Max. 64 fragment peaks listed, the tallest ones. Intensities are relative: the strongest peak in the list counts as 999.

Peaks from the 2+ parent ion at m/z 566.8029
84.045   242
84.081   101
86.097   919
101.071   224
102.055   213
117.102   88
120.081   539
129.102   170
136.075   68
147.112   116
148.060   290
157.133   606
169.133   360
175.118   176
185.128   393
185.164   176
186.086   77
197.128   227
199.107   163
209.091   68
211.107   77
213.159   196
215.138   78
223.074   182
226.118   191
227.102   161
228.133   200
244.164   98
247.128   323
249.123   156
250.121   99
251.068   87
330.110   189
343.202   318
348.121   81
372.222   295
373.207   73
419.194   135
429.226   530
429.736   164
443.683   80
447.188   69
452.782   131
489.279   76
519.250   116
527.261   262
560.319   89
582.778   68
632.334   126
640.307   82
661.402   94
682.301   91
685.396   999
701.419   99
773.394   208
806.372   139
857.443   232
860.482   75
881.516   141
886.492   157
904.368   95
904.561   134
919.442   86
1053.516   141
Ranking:
1. GAGM[Oxidation]VGK[Carbamidomethyl]VIVE	low
Measured neutral mass: 1131.591 Da
What each peak is:
86.097: immonium L/I
247.128: y2
148.060: y1
84.045: immonium E-H2O
101.071: a2
102.055: immonium E
773.394: b8
701.419: y6
186.086: b3

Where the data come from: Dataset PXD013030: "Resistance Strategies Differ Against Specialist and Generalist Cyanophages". Conditions of this sample: organism: Synechococcus; treatment: cyanophage infection. Proteins were subjected to digestion with trypsin. Spectra were recorded on Q Exactive using HCD fragmentation.